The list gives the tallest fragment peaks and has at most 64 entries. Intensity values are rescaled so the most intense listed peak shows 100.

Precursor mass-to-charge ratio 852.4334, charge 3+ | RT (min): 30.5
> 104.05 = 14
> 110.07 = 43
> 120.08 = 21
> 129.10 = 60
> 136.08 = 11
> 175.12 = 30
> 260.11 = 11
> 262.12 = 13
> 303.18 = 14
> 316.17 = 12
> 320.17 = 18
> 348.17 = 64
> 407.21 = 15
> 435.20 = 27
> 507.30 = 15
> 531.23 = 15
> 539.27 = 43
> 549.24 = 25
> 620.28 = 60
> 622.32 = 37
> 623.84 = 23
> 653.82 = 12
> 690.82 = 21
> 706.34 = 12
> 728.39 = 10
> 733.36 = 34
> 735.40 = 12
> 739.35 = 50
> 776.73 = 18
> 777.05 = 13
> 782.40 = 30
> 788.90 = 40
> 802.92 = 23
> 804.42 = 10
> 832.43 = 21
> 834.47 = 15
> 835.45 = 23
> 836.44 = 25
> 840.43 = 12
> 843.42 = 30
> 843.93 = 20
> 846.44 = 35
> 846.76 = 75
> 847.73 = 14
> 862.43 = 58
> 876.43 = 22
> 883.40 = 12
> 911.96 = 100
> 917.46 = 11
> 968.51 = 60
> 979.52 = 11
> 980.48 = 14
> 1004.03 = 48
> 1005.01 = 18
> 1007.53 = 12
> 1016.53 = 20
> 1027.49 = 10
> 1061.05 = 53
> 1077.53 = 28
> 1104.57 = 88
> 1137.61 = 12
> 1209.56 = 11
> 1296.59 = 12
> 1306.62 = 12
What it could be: {"[Gln->pyro-Glu]-QVHSNAIVFGGTDRTLGIGAGQMSR": "good, 90%"}
Mods: cyclisation to pyroglutamate on the N-terminus; Formula: C108H175N35O35S; Monoisotopic mass: 2554.2711 Da; Error: +2.9 ppm; Explained intensity: 53%; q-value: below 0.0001; Protein match: Bifunctional purine biosynthesis protein PurH (purH, B2URE6); Position in protein: 412-436; Observed mass: 2554.278 Da
Ion assignments:
> 104.05 = 14 imm(M)
> 110.07 = 43 imm(H)
> 120.08 = 21 imm(F)
> 129.10 = 60 unassigned
> 136.08 = 11 unassigned
> 175.12 = 30 y1
> 260.11 = 11 int(QM)
> 262.12 = 13 int(FGG)
> 303.18 = 14 unassigned
> 316.17 = 12 unassigned
> 320.17 = 18 a3
> 348.17 = 64 b3
> 407.21 = 15 unassigned
> 435.20 = 27 b4
> 507.30 = 15 unassigned
> 531.23 = 15 b5-H2O
> 539.27 = 43 unassigned
> 549.24 = 25 b5
> 620.28 = 60 b6
> 622.32 = 37 unassigned
> 623.84 = 23 y12^2
> 653.82 = 12 unassigned
> 690.82 = 21 unassigned
> 706.34 = 12 unassigned
> 728.39 = 10 unassigned
> 733.36 = 34 b7
> 735.40 = 12 unassigned
> 739.35 = 50 unassigned
> 776.73 = 18 unassigned
> 777.05 = 13 unassigned
> 782.40 = 30 y23^3
> 788.90 = 40 y16^2
> 802.92 = 23 unassigned
> 804.42 = 10 unassigned
> 832.43 = 21 b8
> 834.47 = 15 unassigned
> 835.45 = 23 unassigned
> 836.44 = 25 unassigned
> 840.43 = 12 b16^2
> 843.42 = 30 unassigned
> 843.93 = 20 unassigned
> 846.44 = 35 unassigned
> 846.76 = 75 unassigned
> 847.73 = 14 unassigned
> 862.43 = 58 y17^2
> 876.43 = 22 y9
> 883.40 = 12 unassigned
> 911.96 = 100 y18^2
> 917.46 = 11 unassigned
> 968.51 = 60 y19^2
> 979.52 = 11 unassigned
> 980.48 = 14 unassigned
> 1004.03 = 48 y20^2
> 1005.01 = 18 unassigned
> 1007.53 = 12 unassigned
> 1016.53 = 20 unassigned
> 1027.49 = 10 unassigned
> 1061.05 = 53 y21^2
> 1077.53 = 28 unassigned
> 1104.57 = 88 y22^2
> 1137.61 = 12 unassigned
> 1209.56 = 11 unassigned
> 1296.59 = 12 unassigned
> 1306.62 = 12 unassigned

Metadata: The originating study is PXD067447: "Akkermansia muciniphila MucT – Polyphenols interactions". Organism of origin: Akkermansia muciniphila ATCC BAA-835. The sample: strain: MucT (ATCC BAA-835); material: cells; medium: basal medium; treatment: vehicle control; time: 21 h. Digestion: trypsin. The peptide ions were fragmented by HCD; the mass spectrometer was Orbitrap Exploris 480.